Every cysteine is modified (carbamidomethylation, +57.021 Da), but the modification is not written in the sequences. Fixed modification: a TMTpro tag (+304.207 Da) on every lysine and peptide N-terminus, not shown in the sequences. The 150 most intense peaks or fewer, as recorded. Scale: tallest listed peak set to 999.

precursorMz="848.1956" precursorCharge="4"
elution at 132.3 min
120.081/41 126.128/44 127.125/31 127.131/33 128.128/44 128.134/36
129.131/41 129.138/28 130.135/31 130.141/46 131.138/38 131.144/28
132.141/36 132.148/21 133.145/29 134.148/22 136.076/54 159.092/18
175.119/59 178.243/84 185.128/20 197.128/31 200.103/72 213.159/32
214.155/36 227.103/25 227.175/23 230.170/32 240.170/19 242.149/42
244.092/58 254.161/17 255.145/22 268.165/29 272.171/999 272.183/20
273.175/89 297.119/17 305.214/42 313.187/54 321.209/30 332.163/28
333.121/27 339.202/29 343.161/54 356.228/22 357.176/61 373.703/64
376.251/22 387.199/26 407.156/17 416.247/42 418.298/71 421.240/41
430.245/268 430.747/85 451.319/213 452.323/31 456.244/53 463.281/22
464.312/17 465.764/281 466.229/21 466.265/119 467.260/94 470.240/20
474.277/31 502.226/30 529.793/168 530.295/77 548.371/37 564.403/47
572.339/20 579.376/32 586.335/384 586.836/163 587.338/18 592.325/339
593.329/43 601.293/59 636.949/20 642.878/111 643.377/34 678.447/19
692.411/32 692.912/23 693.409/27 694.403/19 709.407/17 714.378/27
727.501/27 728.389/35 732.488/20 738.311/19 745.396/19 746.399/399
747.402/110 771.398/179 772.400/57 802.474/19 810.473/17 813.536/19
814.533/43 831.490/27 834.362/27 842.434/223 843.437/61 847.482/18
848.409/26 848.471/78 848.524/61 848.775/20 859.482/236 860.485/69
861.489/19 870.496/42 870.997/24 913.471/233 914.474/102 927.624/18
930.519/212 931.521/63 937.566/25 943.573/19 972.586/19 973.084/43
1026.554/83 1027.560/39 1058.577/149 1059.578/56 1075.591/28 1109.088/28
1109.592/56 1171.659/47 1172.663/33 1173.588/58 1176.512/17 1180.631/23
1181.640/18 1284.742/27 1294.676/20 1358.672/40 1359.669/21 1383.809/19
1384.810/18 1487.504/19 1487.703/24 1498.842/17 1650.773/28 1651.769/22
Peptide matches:
1. ASEPGLAQLLVDQIYENAM[Oxidation]IAAGLVDDPR (confidence 99%)
Modifications: oxidation on M19
Formula: C142[13C]7H242N36[15N]2O49S
Backbone bonds with an ion: 25 of 28
Source protein: Heat shock protein 75 kDa, mitochondrial (TRAP1, Q12931)
Organism: Homo sapiens
Ions assigned:
| m/z | ion |
|---|---|
| 175.119 | y1 |
| 272.171 | y2 |
| 387.199 | y3 |
| 502.226 | y4 |
| 601.293 | y5 |
| 714.378 | y6 |
| 771.398 | y7 |
| 842.434 | y8 |
| 913.471 | y9 |
| 1026.554 | y10 |
| 1173.588 | y11 |
| 1358.672 | y13 |
| 1487.703 | y14 |
| 1650.773 | y15 |
| 376.251 | b1 |
| 463.281 | b2 |
| 592.325 | b3 |
| 746.399 | b5 |
| 859.482 | b6 |
| 930.519 | b7 |
| 1058.577 | b8 |
| 1171.659 | b9 |
| 1284.742 | b10 |
| 1383.809 | b11 |
| 1498.842 | b12 |
| 254.161 | y2-18 |
| 255.145 | y2-17 |
| 1109.592 | y11-64 |
| 1180.631 | y12-64 |
| 1294.676 | y13-64 |
| 728.389 | b5-18 |
| 831.490 | a6 |
| 185.128 | int. LA |
| 200.103 | int. AQ |
| 213.159 | int. LV |
| 214.155 | int. QL-28 |
| 227.103 | int. EP |
| 227.175 | int. LL |
| 242.149 | int. QL |
| 244.092 | int. DQ |
| 268.165 | int. PGL |
| 313.187 | int. LAQ |
| 332.163 | int. AM[Oxidation]I |
| 333.121 | int. NAM[Oxidation] |
| 339.202 | int. PGLA |
| 343.161 | int. VDQ |
| 357.176 | int. DQI |
| 407.156 | int. YEN |
| 456.244 | int. LVDQ |
| 467.260 | int. PGLAQ |
| 136.076 | imm Y |
| 305.214 | tag ion |
| 126.128 | tag reporter |
| 127.125 | tag reporter |
| 127.131 | tag reporter |
| 128.128 | tag reporter |
| 128.134 | tag reporter |
| 129.131 | tag reporter |
| 129.138 | tag reporter |
| 130.135 | tag reporter |
| 130.141 | tag reporter |
| 131.138 | tag reporter |
| 131.144 | tag reporter |
| 132.141 | tag reporter |
| 132.148 | tag reporter |
| 133.145 | tag reporter |
| 134.148 | tag reporter |
| 273.175 | y2 isotope |
| 593.329 | b3 isotope |
| 747.402 | b5 isotope |
| 772.400 | y7 isotope |
| 843.437 | y8 isotope |
| 860.485 | b6 isotope |
| 861.489 | b6 2nd isotope |
| 914.474 | y9 isotope |
| 931.521 | b7 isotope |
| 1027.560 | y10 isotope |
| 1059.578 | b8 isotope |
| 1172.663 | b9 isotope |
| 1181.640 | y12-64 isotope |
| 1359.669 | y13 isotope |
| 1384.810 | b11 isotope |
| 1651.769 | y15 isotope |

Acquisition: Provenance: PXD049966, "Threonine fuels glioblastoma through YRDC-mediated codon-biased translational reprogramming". This sample is of Homo sapiens origin. Sample conditions: strain: GSC456; material: glioblastoma stem cells; health: glioblastoma; fraction: 04. Proteolysis: trypsin. Fragmentation: HCD; instrument: Orbitrap Fusion Lumos.